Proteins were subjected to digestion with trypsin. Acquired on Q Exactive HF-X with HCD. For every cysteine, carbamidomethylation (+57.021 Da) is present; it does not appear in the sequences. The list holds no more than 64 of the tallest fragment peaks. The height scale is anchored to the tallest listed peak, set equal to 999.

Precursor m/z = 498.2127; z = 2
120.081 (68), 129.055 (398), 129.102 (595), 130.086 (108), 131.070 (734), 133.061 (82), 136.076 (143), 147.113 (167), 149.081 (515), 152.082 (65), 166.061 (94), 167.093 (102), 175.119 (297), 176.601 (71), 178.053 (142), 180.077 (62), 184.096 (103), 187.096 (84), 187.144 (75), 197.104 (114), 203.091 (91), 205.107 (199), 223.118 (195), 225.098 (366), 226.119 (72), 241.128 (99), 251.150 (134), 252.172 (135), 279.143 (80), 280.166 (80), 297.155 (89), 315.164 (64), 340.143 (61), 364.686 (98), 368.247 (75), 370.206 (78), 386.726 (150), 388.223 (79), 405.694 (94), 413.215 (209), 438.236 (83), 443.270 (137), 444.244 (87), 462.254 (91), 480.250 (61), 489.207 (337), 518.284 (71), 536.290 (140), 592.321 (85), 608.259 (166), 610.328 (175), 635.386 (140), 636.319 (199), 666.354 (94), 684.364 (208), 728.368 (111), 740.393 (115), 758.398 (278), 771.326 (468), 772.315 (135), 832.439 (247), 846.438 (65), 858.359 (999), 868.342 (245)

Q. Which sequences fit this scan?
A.
1. HSYCCIR (confidence 95%)

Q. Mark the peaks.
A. y1 (175.119); y4 (608.259); y5 (771.326); y6 (858.359); b2 (225.098); a2 (197.104); p-H2O 2+ (489.207); Imm-Y (136.076)